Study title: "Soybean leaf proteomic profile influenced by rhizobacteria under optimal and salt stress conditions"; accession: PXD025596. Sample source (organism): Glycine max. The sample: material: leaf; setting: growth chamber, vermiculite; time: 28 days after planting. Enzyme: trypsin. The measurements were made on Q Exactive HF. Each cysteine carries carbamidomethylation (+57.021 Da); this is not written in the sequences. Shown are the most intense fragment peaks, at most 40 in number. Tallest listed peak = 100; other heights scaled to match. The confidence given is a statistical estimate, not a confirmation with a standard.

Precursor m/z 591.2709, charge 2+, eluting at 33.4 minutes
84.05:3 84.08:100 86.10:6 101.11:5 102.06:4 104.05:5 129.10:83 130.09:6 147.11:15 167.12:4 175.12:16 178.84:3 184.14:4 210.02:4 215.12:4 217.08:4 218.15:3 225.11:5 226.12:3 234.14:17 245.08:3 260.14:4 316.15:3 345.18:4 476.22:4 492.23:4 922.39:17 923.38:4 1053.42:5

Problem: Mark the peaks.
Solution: {"imm K-NH3": 84.08, "y1-H2O": 129.10, "y2": 234.14, "y8": 922.39, "y1": 147.11, "y1-NH3": 130.09, "a1": 101.11, "imm M": 104.05, "b4": 476.22, "y3-H2O": 345.18, "y4": 492.23, "imm E": 102.06, "b2": 260.14, "int. SEV": 316.15, "imm E-H2O": 84.05}

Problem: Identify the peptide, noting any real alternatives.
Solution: KMSEVDEESK (prob. 99%)

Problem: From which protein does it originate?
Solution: Stromal 70 kDa heat shock-related protein, chloroplastic (LOC100800698, I1MJU7), residues 126 to 135 (other genes whose proteins hold it: 1).